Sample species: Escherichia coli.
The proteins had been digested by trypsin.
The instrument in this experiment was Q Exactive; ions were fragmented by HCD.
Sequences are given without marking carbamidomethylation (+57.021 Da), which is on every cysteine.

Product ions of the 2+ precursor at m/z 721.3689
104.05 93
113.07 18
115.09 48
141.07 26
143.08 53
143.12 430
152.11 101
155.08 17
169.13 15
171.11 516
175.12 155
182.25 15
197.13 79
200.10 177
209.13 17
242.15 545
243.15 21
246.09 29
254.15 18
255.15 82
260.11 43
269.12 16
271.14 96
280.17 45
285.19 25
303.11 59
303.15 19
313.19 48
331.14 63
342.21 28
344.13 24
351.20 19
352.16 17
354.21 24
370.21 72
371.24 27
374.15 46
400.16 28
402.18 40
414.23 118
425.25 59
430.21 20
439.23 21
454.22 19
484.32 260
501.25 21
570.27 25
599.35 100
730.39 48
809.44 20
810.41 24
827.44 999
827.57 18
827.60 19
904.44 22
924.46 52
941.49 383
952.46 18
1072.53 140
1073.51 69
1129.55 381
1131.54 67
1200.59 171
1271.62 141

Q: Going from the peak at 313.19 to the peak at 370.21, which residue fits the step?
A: Gap: 57.02 | Match: glycine (G) | Residue mass: 57.02

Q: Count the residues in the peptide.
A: Residues: 13.

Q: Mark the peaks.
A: {"y1+": 175.12, "y2+": 371.24, "y3+": 484.32, "y4+": 599.35, "y5+": 730.39, "y6+": 827.44, "y6++": 414.23, "y7+": 941.49, "y8+": 1072.53, "y9+": 1129.55, "y10+": 1200.59, "y11+": 1271.62, "b2+": 171.11, "b3+": 242.15, "b4+": 313.19, "b5+": 370.21, "b6+": 501.25, "y2-NH3+": 354.21, "y6-H2O+": 809.44, "y6-NH3+": 810.41, "y7-NH3+": 924.46, "a2+": 143.12, "a4+": 285.19, "a5+": 342.21, "internal AA-CO": 115.09, "internal AA": 143.08, "internal AAG": 200.10, "internal MN": 246.09, "internal AGM": 260.11, "internal GMN": 303.11, "internal AAGM": 331.14, "internal PMD": 344.13, "internal AGMN": 374.15, "internal GMNP": 400.16, "Imm-M": 104.05}

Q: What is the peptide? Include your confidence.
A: AVAAGMNPMDLK(cr)R (confidence 99%)

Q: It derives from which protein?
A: Chaperonin GroEL (groEL, P0A6F7), residues 106 to 118.